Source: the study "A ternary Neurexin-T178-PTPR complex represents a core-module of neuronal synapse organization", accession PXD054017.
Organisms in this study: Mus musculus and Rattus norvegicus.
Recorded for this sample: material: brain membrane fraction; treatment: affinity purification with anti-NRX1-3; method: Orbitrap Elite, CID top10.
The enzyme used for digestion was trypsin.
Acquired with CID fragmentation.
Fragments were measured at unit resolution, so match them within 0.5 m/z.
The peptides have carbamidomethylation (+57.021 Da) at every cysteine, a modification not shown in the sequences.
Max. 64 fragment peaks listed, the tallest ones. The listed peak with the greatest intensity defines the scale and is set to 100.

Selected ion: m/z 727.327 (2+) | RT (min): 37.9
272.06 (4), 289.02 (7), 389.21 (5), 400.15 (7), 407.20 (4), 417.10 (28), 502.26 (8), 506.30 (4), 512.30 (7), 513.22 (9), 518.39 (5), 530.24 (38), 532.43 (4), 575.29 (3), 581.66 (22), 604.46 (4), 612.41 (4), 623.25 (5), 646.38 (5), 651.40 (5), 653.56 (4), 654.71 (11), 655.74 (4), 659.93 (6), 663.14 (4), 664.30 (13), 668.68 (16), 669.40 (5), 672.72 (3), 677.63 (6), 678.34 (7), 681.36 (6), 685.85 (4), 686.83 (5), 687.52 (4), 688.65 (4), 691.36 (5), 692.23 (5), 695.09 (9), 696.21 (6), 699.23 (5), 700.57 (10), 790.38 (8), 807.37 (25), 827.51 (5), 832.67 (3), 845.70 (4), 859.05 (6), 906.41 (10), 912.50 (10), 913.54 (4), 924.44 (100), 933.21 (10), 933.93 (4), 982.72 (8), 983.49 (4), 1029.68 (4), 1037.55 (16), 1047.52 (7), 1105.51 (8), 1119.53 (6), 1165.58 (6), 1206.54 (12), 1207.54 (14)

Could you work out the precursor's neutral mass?
Evaluating 2 × (m/z − 1.00728) gives 1452.639 Da.

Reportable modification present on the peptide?
Nope.

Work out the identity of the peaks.
| m/z | ion |
|---|---|
| 407.20 | y3 |
| 664.30 | y5 |
| 827.51 | y6 |
| 924.44 | y7 |
| 1037.55 | y8 |
| 1165.58 | y9 |
| 289.02 | b2 |
| 417.10 | b3 |
| 530.24 | b4 |
| 790.38 | b6 |
| 1047.52 | b8 |
| 1207.54 | b9 |
| 646.38 | y5-H2O |
| 906.41 | y7-H2O |
| 272.06 | b2-NH3 |
| 400.15 | b3-NH3 |
| 512.30 | b4-H2O |
| 513.22 | b4-NH3 |
| 502.26 | a4 |

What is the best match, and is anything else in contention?
CQQLPYKECEV
Match probability: 0.99

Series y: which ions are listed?
y3, y5, y6, y7, y8 and y9.

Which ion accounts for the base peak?
That peak, m/z 924.44, is y7: the last 7 residues (PYKECEV), charge 1+.